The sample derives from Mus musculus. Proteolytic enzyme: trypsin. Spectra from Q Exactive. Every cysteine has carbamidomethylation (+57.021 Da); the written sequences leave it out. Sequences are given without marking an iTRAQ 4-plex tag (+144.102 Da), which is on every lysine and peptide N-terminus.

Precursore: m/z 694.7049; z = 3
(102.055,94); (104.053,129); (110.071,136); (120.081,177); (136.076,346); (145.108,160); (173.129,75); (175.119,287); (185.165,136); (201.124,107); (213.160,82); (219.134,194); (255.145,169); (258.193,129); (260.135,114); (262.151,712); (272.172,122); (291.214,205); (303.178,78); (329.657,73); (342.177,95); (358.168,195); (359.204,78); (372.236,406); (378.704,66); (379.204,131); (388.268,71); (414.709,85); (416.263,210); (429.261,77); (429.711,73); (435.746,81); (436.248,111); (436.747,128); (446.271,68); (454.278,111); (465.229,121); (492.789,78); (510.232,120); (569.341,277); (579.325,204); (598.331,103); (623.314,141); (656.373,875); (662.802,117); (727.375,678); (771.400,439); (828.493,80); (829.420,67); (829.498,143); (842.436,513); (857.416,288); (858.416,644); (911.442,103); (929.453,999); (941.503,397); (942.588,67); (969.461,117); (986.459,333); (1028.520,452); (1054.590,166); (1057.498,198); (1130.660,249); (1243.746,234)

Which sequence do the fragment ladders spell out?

The neutral mass of the precursor (m/z 694.7049, 3+) is 2081.093 Da.

y ladder, read from the C-terminal end, beginning with water plus a proton (19.018):
y1 175.119: +156.101 = R
y2 272.172: +97.053 = P
y3 359.204: +87.032 = S
y5 569.341: +210.137 = possibly L/I + P (order not shown)
y6 656.373: +87.032 = S
y7 771.400: +115.027 = D
y8 842.436: +71.036 = A
y9 941.503: +99.067 = V
y10 1054.590: +113.087 = L/I
What is left from the last y ion to MH+: 1027.51 = an open gap

b series | from N-terminus | start H+ (1.007):
b2 372.236: +371.229 = possibly A + R, or L/I + N, or Q + V, after taking off the terminal +144.10 (order not shown)
b4 598.331: +226.095 = possibly E + P (order not shown)
b5 727.375: +129.044 = E
b6 858.416: +131.041 = M
b7 929.453: +71.037 = A
b8 1028.520: +99.067 = V

From these steps alone: {371.229}{226.095}EMAVLVADS{210.137}SPR. Mass does not tell L from I, so L stands for either.

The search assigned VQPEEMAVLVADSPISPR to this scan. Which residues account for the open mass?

- (+144.10)-VQ: calculated 371.229, observed 371.229
- PE: calculated 226.095, observed 226.095
- PI: calculated 210.137, observed 210.137
Peptide mass: 2081.095 Da (calculated).

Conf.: 99%
Assigned peaks:
929.453  b7
656.373  y6
727.375  b5
858.416  b6
842.436  y8
1028.520  b8
771.400  y7
372.236  b2
941.503  y9
175.119  y1
569.341  y5
255.145  y2-NH3
1054.590  y10
145.108  whole tag
185.165  internal VL-CO
104.053  M immonium
272.172  y2
454.278  y4-H2O
201.124  internal IS
598.331  b4
911.442  b7-H2O
342.177  y3-NH3
102.055  E immonium
213.160  internal VL
359.204  y3
173.129  internal IS-CO